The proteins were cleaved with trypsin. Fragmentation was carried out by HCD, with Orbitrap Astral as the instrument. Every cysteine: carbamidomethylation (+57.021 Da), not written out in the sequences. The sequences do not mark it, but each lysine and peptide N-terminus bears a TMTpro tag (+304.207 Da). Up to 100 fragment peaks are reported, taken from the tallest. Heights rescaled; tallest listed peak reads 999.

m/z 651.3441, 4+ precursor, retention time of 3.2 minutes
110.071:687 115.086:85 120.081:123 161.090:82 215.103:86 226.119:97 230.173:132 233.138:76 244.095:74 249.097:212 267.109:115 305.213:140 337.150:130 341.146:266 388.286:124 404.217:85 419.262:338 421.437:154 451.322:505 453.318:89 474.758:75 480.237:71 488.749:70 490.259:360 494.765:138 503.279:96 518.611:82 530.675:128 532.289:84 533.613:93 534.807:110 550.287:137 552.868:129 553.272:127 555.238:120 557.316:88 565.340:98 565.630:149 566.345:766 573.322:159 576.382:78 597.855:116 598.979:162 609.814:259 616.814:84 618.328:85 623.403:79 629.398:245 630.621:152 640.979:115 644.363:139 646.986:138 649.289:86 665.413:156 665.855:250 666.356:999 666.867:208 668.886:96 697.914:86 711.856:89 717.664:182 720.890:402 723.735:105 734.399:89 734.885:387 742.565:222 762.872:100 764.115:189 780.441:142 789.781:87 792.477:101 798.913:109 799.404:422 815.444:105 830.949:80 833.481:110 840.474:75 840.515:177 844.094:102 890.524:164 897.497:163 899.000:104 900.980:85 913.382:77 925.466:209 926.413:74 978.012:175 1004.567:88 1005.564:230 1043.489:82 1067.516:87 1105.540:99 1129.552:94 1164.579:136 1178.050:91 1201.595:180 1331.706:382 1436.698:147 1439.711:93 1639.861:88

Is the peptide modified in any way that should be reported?
No, none.

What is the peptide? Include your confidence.
EEQREELLHEPQDVDK
How sure: very strong, 99%
Other contenders: none in contention

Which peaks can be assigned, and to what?
b8++ 666.356
y2+ 566.345
immonium H 110.071
y1+ 451.322
b10++ 799.404
b9++ 734.885
b8+ 1331.706
b9+++ 490.259
internal PQD 341.146
b7++ 609.814
b7-NH3+ 1201.595
y3+ 665.413
b11+++ 565.630
y4+ 780.441
tag ion 305.213
y6-NH3++ 494.765
b6++ 553.272
internal PQDVD 555.238
b6+ 1105.540
y6++ 503.279
b15-H2O++ 1067.516
b5-NH3++ 480.237
b5++ 488.749

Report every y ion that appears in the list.
y1, y2, y3, y4 and y6.

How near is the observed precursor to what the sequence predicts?
m/z (calc) = 651.3456; error = -2.2 ppm.